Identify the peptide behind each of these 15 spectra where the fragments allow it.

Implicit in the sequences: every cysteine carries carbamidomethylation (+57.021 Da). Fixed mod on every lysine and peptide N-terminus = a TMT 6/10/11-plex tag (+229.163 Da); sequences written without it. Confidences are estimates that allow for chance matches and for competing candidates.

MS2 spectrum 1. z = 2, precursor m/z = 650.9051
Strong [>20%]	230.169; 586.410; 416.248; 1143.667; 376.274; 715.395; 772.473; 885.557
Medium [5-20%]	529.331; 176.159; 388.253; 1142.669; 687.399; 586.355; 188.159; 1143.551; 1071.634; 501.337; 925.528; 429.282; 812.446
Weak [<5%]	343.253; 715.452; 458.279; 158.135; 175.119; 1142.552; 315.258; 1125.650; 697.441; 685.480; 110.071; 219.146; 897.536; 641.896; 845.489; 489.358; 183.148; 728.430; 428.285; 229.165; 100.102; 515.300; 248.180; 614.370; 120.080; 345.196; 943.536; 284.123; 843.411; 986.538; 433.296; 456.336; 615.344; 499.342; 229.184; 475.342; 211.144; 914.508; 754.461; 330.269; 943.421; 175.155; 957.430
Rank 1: WIGEPIK
Probability correct: 0.99
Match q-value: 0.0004; Source protein: Protein arginine N-methyltransferase (NEMVEDRAFT_v1g166119, A7S3Y9); Location: 159-165; Order not shown by the fragments: none
What each peak is:
y1	376.274
y2	489.358
y3	586.410
y4	715.452
y5	772.473
y6	885.557
b1	416.248
b2	529.331
b3	586.355
b4	715.395
b5	812.446
b6	925.528
y4-18	697.441
y5-18	754.461
a1	388.253
a2	501.337
a4	687.399
a6	897.536
prec-18^2+	641.896
internal PI-28	183.148
internal PI	211.144
internal GEP	284.123
cleaved tag	230.169

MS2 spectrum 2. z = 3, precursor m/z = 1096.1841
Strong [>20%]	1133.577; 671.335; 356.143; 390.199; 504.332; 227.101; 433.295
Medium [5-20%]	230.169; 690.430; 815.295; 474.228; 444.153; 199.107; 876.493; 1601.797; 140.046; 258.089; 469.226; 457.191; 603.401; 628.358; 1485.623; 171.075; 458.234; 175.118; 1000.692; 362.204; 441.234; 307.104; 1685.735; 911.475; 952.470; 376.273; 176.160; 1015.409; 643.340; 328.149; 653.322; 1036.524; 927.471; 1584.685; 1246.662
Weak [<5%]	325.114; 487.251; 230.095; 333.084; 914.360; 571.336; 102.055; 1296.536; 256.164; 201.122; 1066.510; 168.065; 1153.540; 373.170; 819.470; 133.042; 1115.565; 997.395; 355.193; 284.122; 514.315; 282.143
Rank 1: CPPSPPSGGSCGDVTPEEIPCGESVAGK
Probability correct: 0.99
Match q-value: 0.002; Source protein: Uncharacterized protein (NEMVEDRAFT_v1g207973, A7S7G4); Location: 257-284; Order not shown by the fragments: P3-S4, P5-S7, C11-D13, P16-E18
What each peak is:
y1	376.273
y2	433.295
y3	504.332
y4	603.401
y5	690.430
y6	819.470
y7	876.493
y8	1036.524
y9	1133.577
y10	1246.662
y13	1601.797
b1	390.199
b2	487.251
b4	671.335
b7	952.470
b9	1066.510
b10	1153.540
b13	1485.623
b14	1584.685
b15	1685.735
y9-18	1115.565
b4-18	653.322
a1	362.204
a4	643.340
internal TP	199.107
internal VT	201.122
internal PE	227.101
internal PC-28	230.095
internal PC	258.089
internal PPS	282.143
internal TPE	328.149
internal CGD	333.084
internal PEE	356.143
internal GDVT	373.170
internal PCGE	444.153
internal TPEE	457.191
internal PEEI	469.226
imm. E	102.055
imm. C(cam)	133.042
cleaved tag	230.169

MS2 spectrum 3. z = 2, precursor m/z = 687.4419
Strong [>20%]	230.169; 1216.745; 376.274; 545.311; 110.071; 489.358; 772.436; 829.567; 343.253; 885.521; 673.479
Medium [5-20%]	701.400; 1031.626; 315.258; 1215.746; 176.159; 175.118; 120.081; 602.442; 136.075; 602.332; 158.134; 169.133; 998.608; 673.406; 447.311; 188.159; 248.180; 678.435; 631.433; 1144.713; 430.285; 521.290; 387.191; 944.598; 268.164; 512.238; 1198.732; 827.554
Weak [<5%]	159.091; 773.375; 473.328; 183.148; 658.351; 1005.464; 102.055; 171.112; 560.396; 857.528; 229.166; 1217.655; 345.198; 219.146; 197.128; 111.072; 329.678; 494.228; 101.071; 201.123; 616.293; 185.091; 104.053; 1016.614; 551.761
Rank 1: LSDGVAILK
Probability correct: 0.99
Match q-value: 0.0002; Source protein: Heat shock protein 60 (NEMVEDRAFT_v1g178049, A7RHS7); Location: 407-415; Order not shown by the fragments: none
What each peak is:
y1	376.274
y2	489.358
y3	602.442
y4	673.479
y6	829.567
y7	944.598
y8	1031.626
b1	343.253
b2	430.285
b3	545.311
b4	602.332
b5	701.400
b6	772.436
b7	885.521
b8	998.608
a1	315.258
a5	673.406
a7	857.528
prec-18^2+	678.435
internal VA	171.112
cleaved tag	230.169

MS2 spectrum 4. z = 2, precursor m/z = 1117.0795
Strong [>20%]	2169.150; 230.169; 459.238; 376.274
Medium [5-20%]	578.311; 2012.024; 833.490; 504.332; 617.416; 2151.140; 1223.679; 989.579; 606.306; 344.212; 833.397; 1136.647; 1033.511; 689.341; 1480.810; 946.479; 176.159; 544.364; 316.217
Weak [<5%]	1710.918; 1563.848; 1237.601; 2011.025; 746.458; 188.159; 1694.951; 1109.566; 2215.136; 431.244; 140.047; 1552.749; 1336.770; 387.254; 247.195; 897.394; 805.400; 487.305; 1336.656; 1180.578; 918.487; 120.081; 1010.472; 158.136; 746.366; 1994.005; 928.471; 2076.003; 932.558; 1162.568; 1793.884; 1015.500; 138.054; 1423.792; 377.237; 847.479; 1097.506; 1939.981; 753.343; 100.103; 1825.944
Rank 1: NDFM[+15.9949]GSLSFGVSELQK
Probability correct: 0.99
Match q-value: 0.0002; Source protein: protein kinase C (NEMVEDRAFT_v1g93932, A7RUL8); Location: 147-162; Order not shown by the fragments: none
What each peak is:
y1	376.274
y2	504.332
y3	617.416
y4	746.458
y5	833.490
y6	932.558
y7	989.579
y8	1136.647
y9	1223.679
y10	1336.770
y11	1423.792
y12	1480.810
b1	344.212
b2	459.238
b3	606.306
b4	753.343
b6	897.394
b7	1010.472
b8	1097.506
y2-17	487.305
y13-64	1563.848
y14-64	1710.918
y15-64	1825.944
b4-64	689.341
b5-64	746.366
b6-64	833.397
b7-64	946.479
b8-64	1033.511
b9-64	1180.578
b10-64	1237.601
b13-64	1552.749
b15-64	1793.884
a1	316.217
a2	431.244
a3	578.311
imm. F	120.081
cleaved tag	230.169

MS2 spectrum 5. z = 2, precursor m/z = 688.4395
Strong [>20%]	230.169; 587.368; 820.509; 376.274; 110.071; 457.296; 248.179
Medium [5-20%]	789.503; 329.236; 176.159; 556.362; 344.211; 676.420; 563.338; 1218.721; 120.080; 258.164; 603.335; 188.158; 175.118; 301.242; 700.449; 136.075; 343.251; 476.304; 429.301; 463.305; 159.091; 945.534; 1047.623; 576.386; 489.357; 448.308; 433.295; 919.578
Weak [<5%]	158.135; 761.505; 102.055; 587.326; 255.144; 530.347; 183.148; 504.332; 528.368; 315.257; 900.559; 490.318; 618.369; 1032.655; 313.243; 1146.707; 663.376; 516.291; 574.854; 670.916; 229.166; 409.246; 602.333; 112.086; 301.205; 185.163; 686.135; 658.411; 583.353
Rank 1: VFSLLPNK
Probability correct: 0.99
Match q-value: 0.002; Source protein: Beta-hexosaminidase (NEMVEDRAFT_v1g237718, A7RET7); Location: 63-70; Order not shown by the fragments: none
What each peak is:
y1	376.274
y2	490.318
y3	587.368
y4	700.449
y6	900.559
b1	329.236
b2	476.304
b3	563.338
b4	676.420
b5	789.503
b4-18	658.411
a1	301.242
a2	448.308
a5	761.505
imm. F	120.080
cleaved tag	230.169

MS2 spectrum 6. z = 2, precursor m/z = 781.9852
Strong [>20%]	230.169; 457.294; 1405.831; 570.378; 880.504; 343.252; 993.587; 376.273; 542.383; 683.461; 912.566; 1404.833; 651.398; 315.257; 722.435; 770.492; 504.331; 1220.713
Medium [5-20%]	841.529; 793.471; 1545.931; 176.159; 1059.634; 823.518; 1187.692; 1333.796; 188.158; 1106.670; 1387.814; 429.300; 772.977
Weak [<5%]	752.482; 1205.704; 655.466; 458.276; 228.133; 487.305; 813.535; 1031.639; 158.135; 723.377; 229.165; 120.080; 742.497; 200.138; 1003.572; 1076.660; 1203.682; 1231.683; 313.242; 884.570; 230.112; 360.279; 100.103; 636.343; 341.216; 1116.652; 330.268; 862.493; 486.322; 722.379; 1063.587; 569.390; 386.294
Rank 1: LNILSAAFQK
Probability correct: 0.99
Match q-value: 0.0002; Source protein: Uncharacterized protein (NEMVEDRAFT_v1g243450, A7S7W7); Location: 646-655; Order not shown by the fragments: none
What each peak is:
y1	376.273
y2	504.331
y3	651.398
y4	722.435
y5	793.471
y6	880.504
y7	993.587
y8	1106.670
y9	1220.713
b1	343.252
b2	457.294
b3	570.378
b4	683.461
b5	770.492
b6	841.529
b7	912.566
b8	1059.634
b9	1187.692
y2-18	486.322
y2-17	487.305
y6-18	862.493
y9-17	1203.682
b5-18	752.482
b6-18	823.518
a1	315.257
a2	429.300
a3	542.383
a4	655.466
a5	742.497
a6	813.535
a7	884.570
a8	1031.639
prec-18^2+	772.977
internal NI-28	200.138
internal NI	228.133
internal SAA	230.112
internal NIL	341.216
imm. F	120.080
cleaved tag	230.169

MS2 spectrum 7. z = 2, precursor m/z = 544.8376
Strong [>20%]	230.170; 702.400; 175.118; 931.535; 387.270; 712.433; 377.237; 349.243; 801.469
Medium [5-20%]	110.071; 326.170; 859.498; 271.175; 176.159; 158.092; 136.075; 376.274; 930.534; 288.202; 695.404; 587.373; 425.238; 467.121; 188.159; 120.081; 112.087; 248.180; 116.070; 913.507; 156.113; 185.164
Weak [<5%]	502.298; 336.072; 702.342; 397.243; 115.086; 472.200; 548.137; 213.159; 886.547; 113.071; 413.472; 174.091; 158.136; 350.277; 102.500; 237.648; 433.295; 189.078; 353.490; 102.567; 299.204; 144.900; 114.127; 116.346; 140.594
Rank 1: FPLDVIR
Probability correct: 0.95
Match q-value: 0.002; Source protein: Dynamin N-terminal domain-containing protein (NEMVEDRAFT_v1g237989, A7RG14); Location: 559-565; Order not shown by the fragments: P2-L3
What each peak is:
y1	175.118
y2	288.202
y3	387.270
y4	502.298
y6	712.433
b1	377.237
b3	587.373
b4	702.400
b5	801.469
y1-17	158.092
y2-17	271.175
y6-17	695.404
a1	349.243
internal VI-28	185.164
internal VI	213.159
internal PLD	326.170
internal PLDV	425.238
imm. R-17	112.087
imm. F	120.081
cleaved tag	230.170

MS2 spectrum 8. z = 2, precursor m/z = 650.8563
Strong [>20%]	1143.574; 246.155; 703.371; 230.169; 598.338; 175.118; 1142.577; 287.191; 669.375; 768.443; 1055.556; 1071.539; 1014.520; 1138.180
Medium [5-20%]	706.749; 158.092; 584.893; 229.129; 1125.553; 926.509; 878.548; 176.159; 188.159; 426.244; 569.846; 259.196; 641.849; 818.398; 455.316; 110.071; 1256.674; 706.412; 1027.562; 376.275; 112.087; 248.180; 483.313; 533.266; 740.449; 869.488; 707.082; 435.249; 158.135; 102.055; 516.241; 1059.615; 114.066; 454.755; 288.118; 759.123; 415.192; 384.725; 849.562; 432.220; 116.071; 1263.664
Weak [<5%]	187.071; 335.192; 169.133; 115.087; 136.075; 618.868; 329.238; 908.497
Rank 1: GPVDAVTGEAR
Probability correct: 0.99
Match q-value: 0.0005; Source protein: Sema domain-containing protein (NEMVEDRAFT_v1g244107, A7SBD7); Location: 1470-1480; Order not shown by the fragments: P2-V3
What each peak is:
y1	175.118
y2	246.155
y4	432.220
y5	533.266
y7	703.371
y8	818.398
y10	1014.520
b1	287.191
b3	483.313
b4	598.338
b5	669.375
b6	768.443
b7	869.488
b8	926.509
b9	1055.556
y1-17	158.092
y2-17	229.129
y4-17	415.192
y5-17	516.241
b8-18	908.497
a1	259.196
a3	455.316
a6	740.449
a9	1027.562
prec-18^2+	641.849
internal DA	187.071
internal TGE	288.118
imm. E	102.055
imm. R-17	112.087
cleaved tag	230.169

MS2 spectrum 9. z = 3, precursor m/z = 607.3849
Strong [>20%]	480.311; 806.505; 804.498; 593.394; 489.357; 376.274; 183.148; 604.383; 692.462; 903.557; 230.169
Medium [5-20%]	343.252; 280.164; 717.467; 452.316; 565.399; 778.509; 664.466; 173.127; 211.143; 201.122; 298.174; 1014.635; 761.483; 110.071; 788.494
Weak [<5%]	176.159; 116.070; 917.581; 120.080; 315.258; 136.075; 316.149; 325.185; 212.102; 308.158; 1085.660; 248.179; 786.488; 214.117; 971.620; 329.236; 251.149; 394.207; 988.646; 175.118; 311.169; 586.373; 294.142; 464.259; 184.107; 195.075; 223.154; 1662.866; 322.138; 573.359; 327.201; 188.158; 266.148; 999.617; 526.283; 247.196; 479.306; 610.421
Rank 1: LHIVNPISIDLK
Probability correct: 0.99
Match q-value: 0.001; Source protein: Tudor domain-containing protein (NEMVEDRAFT_v1g246510, A7SP53); Location: 791-802; Order not shown by the fragments: none
What each peak is:
y1	376.274
y2	489.357
y3	604.383
y4	717.467
y5	804.498
y6	917.581
y7	1014.635
b1	343.252
b2	480.311
b3	593.394
b4	692.462
b5	806.505
b6	903.557
y3-18	586.373
y5-18	786.488
b5-18	788.494
b7-17	999.617
b8-18	1085.660
a1	315.258
a2	452.316
a3	565.399
a4	664.466
a5	778.509
internal IS-28	173.127
internal PI-28	183.148
internal NP-28	184.107
internal IS	201.122
internal PI	211.143
internal NP	212.102
internal VN	214.117
internal HI-28	223.154
internal HI	251.149
internal PIS-18	280.164
internal PIS	298.174
internal VNP	311.169
internal SID	316.149
internal NPI	325.185
internal IVN	327.201
internal HIVN	464.259
internal PISID	526.283
imm. H	110.071
cleaved tag	230.169

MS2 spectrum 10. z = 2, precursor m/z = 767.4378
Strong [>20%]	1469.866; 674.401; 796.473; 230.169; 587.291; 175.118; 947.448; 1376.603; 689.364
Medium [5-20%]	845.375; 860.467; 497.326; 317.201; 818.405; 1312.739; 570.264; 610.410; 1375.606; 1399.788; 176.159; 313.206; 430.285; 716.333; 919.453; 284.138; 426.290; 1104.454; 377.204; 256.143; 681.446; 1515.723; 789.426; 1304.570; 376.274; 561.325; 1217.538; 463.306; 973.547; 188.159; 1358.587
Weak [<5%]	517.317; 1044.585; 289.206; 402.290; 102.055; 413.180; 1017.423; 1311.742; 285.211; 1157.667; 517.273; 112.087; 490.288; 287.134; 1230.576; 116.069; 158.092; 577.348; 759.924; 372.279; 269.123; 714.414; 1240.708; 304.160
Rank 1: M[+15.9949]LAIADPNSK
Probability correct: 0.99
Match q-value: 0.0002; Source protein: EF-hand domain-containing protein (NEMVEDRAFT_v1g247005, A7SRU9); Location: 120-129; Order not shown by the fragments: I4-A5
What each peak is:
y1	376.274
y2	463.306
y3	577.348
y5	789.426
y7	973.547
y8	1044.585
y9	1157.667
b1	377.204
b2	490.288
b3	561.325
b6	860.467
b2-64	426.290
b3-64	497.326
b4-64	610.410
b5-64	681.446
b6-64	796.473
cleaved tag	230.169

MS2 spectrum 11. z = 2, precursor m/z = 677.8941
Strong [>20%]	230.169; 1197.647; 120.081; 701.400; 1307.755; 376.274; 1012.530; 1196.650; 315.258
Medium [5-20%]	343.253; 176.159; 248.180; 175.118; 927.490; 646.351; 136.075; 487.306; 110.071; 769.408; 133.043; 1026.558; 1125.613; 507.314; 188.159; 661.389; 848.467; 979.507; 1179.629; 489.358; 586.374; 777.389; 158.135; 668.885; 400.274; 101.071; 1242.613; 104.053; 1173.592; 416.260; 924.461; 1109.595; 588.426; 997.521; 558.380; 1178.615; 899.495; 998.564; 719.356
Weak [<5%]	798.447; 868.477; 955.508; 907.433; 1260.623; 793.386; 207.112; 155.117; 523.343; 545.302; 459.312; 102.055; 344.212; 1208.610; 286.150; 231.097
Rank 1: IGSVDFMK
Probability correct: 0.99
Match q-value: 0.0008; Source protein: EF-hand domain-containing protein (NEMVEDRAFT_v1g240187, A7RRJ7); Location: 99-106; Order not shown by the fragments: none
What each peak is:
y1	376.274
y2	507.314
y4	769.408
y5	868.477
y6	955.508
y7	1012.530
b1	343.253
b2	400.274
b3	487.306
b4	586.374
b5	701.400
b6	848.467
b7	979.507
a1	315.258
a3	459.312
a4	558.380
prec-18^2+	668.885
imm. M	104.053
imm. F	120.081
cleaved tag	230.169

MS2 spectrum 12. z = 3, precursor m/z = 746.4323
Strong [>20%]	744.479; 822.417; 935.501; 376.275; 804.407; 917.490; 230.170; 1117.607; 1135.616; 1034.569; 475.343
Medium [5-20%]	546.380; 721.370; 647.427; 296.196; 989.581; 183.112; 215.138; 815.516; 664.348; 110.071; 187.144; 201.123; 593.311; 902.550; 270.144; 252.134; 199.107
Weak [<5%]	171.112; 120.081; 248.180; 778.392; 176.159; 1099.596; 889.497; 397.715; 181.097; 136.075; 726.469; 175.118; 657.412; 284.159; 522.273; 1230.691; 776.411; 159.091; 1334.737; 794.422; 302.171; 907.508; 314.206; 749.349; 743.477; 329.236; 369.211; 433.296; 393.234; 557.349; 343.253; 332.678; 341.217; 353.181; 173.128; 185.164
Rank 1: YEAAGTLVTLSSAPTAVK
Probability correct: 0.99
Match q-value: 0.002; Source protein: Coatomer subunit beta (NEMVEDRAFT_v1g124098, A7SMS0); Location: 263-280; Order not shown by the fragments: none
What each peak is:
y1	376.275
y2	475.343
y3	546.380
y4	647.427
y5	744.479
y6	815.516
y7	902.550
y8	989.581
b1	393.234
b2	522.273
b3	593.311
b4	664.348
b5	721.370
b6	822.417
b7	935.501
b8	1034.569
b9	1135.616
y5-18	726.469
b6-18	804.407
b7-18	917.490
b9-18	1117.607
b10-18	1230.691
a6	794.422
a7	907.508
internal AV	171.112
internal VT-28	173.128
internal PT-18	181.097
internal VT-18	183.112
internal TL-28	187.144
internal PT	199.107
internal VT	201.123
internal TL	215.138
internal APT-18	252.134
internal APT	270.144
internal TLS-18	284.159
internal TLV-18	296.196
internal TLS	302.171
internal TLV	314.206
internal PTAV	369.211
imm. Y	136.075
cleaved tag	230.170

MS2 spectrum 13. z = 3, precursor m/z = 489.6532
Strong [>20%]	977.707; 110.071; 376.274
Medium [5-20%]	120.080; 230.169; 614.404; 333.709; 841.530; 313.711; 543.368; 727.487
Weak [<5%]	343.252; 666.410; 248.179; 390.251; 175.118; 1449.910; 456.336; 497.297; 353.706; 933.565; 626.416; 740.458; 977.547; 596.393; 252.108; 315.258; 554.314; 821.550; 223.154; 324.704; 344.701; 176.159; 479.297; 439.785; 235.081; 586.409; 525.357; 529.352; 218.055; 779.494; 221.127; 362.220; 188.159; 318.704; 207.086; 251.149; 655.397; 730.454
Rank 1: ILSAINHLK
Probability correct: 0.99
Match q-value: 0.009; Source protein: Uncharacterized protein (NEMVEDRAFT_v1g245153, A7SGM0); Location: 136-144; Order not shown by the fragments: H7-L8
What each peak is:
y1	376.274
y3	626.416
y3^2+	313.711
y4	740.458
b1	343.252
b2	456.336
b3	543.368
b4	614.404
b5	727.487
b6	841.530
y4-17^2+	362.220
b3-18	525.357
b4-18	596.393
a1	315.258
a4	586.409
imm. H	110.071
cleaved tag	230.169

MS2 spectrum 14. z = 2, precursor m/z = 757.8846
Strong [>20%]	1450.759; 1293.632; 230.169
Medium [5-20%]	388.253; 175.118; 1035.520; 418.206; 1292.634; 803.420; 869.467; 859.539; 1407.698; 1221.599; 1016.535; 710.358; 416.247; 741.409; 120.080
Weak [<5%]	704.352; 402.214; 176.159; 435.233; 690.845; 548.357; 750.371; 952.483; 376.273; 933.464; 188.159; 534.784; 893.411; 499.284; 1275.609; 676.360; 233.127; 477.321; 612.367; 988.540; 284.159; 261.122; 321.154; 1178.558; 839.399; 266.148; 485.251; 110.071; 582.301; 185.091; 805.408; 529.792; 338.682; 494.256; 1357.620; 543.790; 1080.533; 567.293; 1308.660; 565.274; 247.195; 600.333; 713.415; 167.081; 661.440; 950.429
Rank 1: WM[+15.9949]LEQFPYR
Probability correct: 0.99
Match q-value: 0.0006; Source protein: Kazal-like domain-containing protein (NEMVEDRAFT_v1g215469, A7SPL6); Location: 115-123; Order not shown by the fragments: P7-Y8
What each peak is:
y1	175.118
y3	435.233
y4	582.301
y5	710.358
y6	839.399
y7	952.483
b1	416.247
b3	676.360
b4	805.408
b5	933.464
b6	1080.533
y2-17	321.154
y3-17	418.206
y4-17	565.274
y8-64	1035.520
b2-64	499.284
b3-64	612.367
b4-64	741.409
b5-64	869.467
b6-64	1016.535
a1	388.253
imm. F	120.080
cleaved tag	230.169

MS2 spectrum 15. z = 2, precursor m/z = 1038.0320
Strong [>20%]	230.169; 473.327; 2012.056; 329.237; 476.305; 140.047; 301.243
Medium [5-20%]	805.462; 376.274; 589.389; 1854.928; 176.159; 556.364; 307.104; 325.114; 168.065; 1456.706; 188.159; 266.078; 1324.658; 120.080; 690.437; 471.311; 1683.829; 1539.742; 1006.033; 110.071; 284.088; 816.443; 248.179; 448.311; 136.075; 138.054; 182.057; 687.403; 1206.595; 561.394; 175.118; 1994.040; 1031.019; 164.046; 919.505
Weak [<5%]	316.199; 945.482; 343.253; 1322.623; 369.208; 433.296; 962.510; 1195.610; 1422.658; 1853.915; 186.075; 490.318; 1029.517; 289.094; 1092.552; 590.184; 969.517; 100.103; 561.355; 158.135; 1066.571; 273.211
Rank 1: VFITDNFEEM[+15.9949]MPK
Probability correct: 0.60
Not ruled out: VFITDNFEEMM[+15.9949]PK (0.40)
Same sequence; the site is what is uncertain.
Source protein: Histidine kinase/HSP90-like ATPase domain-containing protein (NEMVEDRAFT_v1g181671, A7RT97); Location: 432-444
What each peak is (first sequence):
y1	376.274
y2	473.327
b1	329.237
b2	476.305
b3	589.389
b4	690.437
b5	805.462
b6	919.505
b7	1066.571
b8	1195.610
b9	1324.658
y4-64	687.403
y5-64	816.443
y6-64	945.482
y7-64	1092.552
y8-64	1206.595
a1	301.243
a2	448.311
a3	561.394
prec-64^2+	1006.033
prec-17^2+	1029.517
imm. F	120.080
cleaved tag	230.169

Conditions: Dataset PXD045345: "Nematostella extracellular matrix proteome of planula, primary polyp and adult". The biological material was derived from Nematostella vectensis. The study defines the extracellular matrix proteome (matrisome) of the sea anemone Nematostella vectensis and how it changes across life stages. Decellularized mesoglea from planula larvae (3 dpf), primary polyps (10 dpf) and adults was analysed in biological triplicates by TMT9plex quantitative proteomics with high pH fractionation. The proteins underwent trypsin digestion. Tandem mass spectra were obtained on Q Exactive.